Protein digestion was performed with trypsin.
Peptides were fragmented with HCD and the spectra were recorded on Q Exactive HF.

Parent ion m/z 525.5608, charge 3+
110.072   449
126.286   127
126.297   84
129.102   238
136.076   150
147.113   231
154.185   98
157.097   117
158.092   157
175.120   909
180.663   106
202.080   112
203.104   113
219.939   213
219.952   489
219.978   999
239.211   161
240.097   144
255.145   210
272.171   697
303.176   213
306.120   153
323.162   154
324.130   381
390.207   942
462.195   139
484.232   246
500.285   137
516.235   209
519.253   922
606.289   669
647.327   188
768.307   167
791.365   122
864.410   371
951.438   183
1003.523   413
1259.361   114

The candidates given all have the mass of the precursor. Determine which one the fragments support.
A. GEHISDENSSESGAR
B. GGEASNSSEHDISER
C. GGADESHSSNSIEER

A

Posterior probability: 99%
What each peak is: 110.072 immonium H, 158.092 y1-NH3, 175.120 y1, 202.080 int NS, 303.176 y3, 306.120 b3-H2O, 324.130 b3, 390.207 y4, 519.253 y5, 606.289 y6, 768.307 b7